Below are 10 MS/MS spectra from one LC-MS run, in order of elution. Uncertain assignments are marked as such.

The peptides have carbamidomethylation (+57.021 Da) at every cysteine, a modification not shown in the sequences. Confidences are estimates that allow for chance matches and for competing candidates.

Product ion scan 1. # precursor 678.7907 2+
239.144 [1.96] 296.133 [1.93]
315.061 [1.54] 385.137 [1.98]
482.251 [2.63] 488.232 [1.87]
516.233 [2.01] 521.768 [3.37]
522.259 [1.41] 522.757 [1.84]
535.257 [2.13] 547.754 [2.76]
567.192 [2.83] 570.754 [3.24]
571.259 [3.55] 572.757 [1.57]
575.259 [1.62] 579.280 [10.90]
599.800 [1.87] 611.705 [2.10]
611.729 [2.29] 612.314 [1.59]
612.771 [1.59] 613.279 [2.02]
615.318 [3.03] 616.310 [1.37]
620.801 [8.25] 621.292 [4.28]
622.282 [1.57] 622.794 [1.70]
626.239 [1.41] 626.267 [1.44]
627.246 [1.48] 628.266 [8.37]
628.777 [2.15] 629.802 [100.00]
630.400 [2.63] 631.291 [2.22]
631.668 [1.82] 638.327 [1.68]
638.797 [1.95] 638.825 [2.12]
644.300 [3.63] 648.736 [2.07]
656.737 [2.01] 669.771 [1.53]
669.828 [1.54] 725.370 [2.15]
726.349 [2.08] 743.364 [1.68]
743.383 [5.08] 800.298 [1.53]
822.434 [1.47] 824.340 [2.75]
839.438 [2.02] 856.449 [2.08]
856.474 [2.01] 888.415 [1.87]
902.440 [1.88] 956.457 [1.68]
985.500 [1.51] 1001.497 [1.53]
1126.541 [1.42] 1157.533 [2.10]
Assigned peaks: no assignments
Best candidate: no confident match
Measured neutral mass: 1355.567 Da

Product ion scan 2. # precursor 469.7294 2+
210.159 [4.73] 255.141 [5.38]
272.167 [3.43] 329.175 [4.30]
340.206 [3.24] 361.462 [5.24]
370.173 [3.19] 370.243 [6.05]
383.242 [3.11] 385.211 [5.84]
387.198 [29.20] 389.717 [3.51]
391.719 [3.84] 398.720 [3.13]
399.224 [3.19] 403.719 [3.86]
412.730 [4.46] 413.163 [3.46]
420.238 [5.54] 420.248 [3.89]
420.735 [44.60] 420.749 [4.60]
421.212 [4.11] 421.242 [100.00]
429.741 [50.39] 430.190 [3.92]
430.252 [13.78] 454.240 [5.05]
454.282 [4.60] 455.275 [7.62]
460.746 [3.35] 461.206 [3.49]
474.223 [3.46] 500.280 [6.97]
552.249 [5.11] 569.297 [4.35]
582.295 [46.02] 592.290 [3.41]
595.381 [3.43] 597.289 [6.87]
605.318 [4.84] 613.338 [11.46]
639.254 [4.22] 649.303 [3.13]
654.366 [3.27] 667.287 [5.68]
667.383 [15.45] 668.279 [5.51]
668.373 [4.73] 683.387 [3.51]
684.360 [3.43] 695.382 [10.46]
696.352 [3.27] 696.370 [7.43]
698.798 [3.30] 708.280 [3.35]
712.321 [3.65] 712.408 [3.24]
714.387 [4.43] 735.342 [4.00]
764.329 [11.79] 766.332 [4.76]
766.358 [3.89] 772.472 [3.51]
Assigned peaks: no assignments
Best candidate: unknown
Measured neutral mass: 937.444 Da

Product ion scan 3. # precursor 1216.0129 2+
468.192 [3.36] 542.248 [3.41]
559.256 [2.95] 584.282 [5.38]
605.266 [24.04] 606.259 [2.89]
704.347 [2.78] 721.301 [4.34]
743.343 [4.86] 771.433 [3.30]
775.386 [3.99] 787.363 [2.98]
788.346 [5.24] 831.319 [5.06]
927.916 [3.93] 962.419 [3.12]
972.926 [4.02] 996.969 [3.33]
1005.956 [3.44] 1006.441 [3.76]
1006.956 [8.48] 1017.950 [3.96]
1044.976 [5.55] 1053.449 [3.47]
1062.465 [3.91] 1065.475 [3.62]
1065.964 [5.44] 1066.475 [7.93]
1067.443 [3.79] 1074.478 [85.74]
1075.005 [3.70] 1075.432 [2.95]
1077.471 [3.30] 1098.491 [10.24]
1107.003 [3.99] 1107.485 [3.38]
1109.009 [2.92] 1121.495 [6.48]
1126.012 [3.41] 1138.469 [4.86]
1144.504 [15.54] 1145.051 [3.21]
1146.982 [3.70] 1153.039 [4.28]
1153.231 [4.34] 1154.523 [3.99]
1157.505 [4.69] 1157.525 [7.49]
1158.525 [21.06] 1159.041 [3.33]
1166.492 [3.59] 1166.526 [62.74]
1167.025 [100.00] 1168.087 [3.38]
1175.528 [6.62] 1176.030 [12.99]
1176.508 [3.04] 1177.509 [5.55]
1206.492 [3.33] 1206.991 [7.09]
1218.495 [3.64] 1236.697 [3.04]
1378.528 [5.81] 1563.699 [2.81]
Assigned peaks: no assignments
Best candidate: not identified
Measured neutral mass: 2430.011 Da

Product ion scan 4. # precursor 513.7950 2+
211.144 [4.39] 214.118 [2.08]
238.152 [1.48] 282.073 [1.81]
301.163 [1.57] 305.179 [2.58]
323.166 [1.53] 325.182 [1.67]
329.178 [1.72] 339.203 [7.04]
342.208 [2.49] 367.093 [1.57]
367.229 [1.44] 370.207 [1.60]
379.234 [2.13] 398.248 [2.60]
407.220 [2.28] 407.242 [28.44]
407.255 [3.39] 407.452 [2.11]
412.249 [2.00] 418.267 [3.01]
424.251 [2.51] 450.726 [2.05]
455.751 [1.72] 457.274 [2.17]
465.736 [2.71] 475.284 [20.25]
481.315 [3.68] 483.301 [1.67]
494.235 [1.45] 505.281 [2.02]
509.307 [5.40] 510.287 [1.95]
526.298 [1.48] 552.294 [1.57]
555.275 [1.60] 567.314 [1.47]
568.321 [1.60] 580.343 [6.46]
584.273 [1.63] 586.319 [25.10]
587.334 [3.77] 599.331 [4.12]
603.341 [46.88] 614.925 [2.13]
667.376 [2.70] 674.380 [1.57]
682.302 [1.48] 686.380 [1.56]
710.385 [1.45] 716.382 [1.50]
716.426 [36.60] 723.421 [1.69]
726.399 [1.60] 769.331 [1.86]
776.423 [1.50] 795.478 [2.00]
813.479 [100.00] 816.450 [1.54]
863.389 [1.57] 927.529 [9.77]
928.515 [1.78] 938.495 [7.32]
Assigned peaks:
305.179	y3
418.267	y4
475.284	y5
603.341	y6
716.426	y7
813.479	y8
407.242	y8++
927.529	y9
214.118	b2
424.251	b4
457.274	y5-H2O
586.319	y6-NH3
795.478	y8-H2O
455.751	y9-NH3++
407.220	b4-NH3
776.423	b8-NH3
505.281	precursor-NH3++
211.144	internal PI
329.178	internal GLAS
339.203	internal PIQ
370.207	internal QGLA
509.307	internal PIQGL
580.343	internal PIQGLA
Best candidate: VNPIQGLASK - high, 98%
Modifications: none
Precursor error: -11.2 ppm
Backbone bonds with an ion: 7 of 9
From protein: Cytochrome c oxidase subunit 4 isoform 1, mitochondrial (COX4I1, P13073)
Species: Homo sapiens
Measured neutral mass: 1025.575 Da
Order not shown by the fragments: A8-K10

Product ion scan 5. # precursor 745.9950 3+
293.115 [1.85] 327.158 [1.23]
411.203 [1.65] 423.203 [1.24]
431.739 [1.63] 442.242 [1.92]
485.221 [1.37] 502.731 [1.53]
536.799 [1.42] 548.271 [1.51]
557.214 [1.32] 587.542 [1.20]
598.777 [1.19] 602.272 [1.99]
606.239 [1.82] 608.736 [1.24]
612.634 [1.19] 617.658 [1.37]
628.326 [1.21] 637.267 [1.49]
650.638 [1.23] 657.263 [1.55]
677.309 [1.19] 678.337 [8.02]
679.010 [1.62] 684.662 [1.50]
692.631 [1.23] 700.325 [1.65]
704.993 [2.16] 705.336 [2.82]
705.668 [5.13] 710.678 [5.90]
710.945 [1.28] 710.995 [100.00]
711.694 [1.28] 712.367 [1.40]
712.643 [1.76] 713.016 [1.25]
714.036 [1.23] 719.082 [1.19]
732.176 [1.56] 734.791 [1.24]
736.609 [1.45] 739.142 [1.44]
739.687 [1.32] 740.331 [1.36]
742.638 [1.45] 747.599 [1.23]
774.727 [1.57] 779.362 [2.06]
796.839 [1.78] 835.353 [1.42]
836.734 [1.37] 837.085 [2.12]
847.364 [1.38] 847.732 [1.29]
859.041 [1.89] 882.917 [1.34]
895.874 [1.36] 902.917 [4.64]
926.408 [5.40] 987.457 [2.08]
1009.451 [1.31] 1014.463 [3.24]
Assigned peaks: no assignments
Best candidate: none found
Measured neutral mass: 2234.963 Da

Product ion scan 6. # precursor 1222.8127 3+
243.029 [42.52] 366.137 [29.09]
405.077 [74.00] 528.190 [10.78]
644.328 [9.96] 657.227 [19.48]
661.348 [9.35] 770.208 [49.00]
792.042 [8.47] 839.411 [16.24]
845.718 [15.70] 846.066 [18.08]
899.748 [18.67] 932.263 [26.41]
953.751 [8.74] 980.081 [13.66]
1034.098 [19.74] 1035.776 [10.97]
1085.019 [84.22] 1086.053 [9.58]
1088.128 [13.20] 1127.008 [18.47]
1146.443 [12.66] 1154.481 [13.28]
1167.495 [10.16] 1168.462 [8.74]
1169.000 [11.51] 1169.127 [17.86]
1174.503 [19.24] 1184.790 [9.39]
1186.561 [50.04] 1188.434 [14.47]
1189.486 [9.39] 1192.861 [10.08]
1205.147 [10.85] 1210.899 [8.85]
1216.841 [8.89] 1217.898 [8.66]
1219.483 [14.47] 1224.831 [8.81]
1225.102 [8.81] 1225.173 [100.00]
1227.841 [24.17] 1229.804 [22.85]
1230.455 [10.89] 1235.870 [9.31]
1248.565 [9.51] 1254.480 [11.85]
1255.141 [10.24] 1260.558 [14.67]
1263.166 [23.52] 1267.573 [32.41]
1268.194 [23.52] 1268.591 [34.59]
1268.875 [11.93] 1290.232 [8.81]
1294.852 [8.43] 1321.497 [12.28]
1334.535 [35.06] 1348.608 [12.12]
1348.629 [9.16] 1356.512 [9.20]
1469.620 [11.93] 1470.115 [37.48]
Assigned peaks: no assignments
Best candidate: no peptide assigned
Measured neutral mass: 3665.416 Da

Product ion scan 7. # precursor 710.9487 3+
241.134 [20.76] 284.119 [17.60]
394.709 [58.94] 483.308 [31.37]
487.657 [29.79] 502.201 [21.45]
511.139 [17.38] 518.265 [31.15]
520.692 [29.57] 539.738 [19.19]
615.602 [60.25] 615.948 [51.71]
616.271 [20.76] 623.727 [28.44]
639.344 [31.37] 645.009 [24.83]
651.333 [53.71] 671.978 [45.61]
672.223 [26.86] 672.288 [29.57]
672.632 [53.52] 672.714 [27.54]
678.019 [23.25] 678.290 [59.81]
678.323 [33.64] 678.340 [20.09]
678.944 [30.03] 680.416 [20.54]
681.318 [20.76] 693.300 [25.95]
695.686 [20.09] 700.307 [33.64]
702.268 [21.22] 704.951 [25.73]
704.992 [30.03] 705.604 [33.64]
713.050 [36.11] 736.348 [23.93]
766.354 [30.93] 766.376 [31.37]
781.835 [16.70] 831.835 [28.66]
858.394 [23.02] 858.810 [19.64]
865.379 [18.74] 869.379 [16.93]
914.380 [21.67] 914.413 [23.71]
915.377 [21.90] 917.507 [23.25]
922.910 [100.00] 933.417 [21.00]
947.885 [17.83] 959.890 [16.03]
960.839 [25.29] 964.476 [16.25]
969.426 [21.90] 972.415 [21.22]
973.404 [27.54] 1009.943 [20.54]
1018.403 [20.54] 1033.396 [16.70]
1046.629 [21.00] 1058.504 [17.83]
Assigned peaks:
394.709	y7++
651.333	y11++
766.354	y13++
914.380	y15++
672.223	b11++
922.910	y16-H3PO4++
678.290	precursor-H3PO4+++
704.951	precursor-H2O+++
Best candidate: GMDS[Phospho]EDDLRDEVEDAVQK - low, 55%
Measured neutral mass: 2129.824 Da

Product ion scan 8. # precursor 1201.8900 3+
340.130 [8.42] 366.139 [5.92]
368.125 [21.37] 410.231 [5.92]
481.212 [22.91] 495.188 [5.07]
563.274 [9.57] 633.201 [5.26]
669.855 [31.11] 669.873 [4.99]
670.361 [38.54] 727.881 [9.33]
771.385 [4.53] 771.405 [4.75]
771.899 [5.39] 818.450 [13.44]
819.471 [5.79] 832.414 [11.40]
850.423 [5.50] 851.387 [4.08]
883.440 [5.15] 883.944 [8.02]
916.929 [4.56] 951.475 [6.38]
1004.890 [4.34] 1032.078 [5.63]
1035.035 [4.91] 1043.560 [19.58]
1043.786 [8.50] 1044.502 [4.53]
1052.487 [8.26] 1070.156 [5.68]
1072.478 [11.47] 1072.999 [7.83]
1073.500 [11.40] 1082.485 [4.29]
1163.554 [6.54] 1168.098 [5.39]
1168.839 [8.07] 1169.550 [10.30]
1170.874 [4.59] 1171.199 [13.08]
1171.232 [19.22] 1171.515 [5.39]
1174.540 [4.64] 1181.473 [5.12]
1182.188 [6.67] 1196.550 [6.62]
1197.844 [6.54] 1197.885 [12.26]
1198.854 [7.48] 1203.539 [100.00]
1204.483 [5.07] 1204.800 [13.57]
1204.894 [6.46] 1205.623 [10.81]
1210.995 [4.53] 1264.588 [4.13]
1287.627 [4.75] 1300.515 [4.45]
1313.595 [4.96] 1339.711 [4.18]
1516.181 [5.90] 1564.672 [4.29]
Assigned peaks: no assignments
Best candidate: none found
Measured neutral mass: 3602.648 Da

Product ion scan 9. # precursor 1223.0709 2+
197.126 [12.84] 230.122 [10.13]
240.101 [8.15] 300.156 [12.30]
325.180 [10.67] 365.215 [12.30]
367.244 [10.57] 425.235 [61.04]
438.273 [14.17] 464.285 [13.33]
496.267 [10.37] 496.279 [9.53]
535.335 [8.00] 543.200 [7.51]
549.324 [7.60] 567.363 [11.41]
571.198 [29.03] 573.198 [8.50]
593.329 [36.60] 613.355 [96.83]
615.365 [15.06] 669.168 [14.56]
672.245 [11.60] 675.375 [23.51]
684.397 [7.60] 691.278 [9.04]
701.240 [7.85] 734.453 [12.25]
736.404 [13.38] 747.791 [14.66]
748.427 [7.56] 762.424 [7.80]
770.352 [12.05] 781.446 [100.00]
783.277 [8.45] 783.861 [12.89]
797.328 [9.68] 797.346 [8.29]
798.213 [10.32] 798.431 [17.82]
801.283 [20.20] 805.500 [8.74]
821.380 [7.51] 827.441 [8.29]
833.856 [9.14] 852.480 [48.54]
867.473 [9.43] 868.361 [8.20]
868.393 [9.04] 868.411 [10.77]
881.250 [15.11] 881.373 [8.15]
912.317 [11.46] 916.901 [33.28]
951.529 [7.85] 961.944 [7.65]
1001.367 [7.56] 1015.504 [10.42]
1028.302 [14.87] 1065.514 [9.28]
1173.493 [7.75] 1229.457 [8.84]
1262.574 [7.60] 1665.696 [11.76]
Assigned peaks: no assignments
Best candidate: unassigned
Measured neutral mass: 2444.127 Da

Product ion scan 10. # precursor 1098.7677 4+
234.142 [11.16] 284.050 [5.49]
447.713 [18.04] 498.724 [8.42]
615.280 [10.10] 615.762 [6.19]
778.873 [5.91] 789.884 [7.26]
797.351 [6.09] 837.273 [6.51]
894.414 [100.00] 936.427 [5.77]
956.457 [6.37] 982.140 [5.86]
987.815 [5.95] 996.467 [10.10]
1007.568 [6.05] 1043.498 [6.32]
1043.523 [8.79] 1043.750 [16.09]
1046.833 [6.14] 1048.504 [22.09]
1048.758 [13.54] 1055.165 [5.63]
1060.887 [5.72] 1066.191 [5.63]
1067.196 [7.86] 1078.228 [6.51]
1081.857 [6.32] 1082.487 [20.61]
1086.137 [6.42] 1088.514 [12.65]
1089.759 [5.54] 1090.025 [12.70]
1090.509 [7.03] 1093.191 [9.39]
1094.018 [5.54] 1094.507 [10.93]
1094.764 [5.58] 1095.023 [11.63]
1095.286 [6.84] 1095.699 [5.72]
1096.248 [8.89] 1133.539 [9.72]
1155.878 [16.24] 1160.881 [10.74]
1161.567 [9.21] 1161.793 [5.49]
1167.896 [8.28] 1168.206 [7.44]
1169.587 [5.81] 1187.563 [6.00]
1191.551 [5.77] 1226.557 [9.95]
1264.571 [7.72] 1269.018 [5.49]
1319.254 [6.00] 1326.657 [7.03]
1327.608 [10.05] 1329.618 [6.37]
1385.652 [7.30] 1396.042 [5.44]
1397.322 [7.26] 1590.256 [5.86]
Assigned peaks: no assignments
Best candidate: not identified
Measured neutral mass: 4391.042 Da

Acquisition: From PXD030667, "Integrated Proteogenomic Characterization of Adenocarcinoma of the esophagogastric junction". Sample organism: Homo sapiens. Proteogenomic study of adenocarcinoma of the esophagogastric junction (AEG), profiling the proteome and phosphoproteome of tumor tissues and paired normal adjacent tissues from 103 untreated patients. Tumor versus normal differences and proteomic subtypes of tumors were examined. Proteolytic enzyme: trypsin. The mass spectrometer was autoflex.